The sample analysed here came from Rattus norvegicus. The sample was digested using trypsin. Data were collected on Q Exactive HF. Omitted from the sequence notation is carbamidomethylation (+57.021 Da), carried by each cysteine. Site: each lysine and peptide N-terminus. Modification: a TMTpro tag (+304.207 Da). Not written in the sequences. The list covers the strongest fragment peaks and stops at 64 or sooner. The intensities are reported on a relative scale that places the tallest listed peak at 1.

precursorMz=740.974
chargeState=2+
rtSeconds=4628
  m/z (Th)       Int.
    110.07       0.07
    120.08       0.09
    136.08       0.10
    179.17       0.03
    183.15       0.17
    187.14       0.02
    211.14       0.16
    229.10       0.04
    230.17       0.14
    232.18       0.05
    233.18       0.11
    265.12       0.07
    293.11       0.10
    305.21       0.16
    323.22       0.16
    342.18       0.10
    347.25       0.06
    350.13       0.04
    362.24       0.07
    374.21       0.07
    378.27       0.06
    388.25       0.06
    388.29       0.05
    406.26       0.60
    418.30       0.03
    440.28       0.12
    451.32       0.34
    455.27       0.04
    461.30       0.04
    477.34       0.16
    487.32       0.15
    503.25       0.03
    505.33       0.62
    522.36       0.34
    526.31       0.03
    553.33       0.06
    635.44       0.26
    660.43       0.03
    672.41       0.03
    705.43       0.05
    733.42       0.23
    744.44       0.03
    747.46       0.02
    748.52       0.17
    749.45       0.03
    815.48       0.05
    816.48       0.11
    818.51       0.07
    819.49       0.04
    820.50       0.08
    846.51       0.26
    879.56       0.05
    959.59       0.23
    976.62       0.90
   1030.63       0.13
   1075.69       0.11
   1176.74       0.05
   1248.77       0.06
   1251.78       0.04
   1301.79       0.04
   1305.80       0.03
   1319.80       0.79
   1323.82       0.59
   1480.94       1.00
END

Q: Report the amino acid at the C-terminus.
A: Lysine [K].

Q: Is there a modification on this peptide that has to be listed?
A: No, none.

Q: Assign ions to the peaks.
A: 451.32 [y1 +K]; 522.36 [y2 +A]; 635.44 [y3 +L]; 748.52 [y4 +L]; 879.56 [y5 +M]; 440.28 [y5 2+]; 976.62 [y6 +P]; 1075.69 [y7 +V]; 406.26 [b1 +T]; 505.33 [b2 +V]; 733.42 [b4 +PM]; 846.51 [b5 +L]; 959.59 [b6 +L]; 1030.63 [b7 +A]; 487.32 [b2-H2O]; 378.27 [a1]; 477.34 [a2]; 705.43 [a4]; 818.51 [a5]; 1480.94 [parent]; 229.10 [int(PM)]; 342.18 [int(PML)]; 455.27 [int(PMLL)]; 526.31 [int(PMLLA)]; 305.21 [intact tag]

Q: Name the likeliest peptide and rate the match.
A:
1. TVPMLLAK	secure

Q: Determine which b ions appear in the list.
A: b1, b2, b4, b5, b6 and b7.

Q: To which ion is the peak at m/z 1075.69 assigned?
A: At m/z 1075.69: y7, corresponding to the last 7 residues (VPMLLAK), charge 1+.

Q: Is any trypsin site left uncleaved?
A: No missed sites.

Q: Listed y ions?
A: y1, y2, y3, y4, y5, y6 and y7.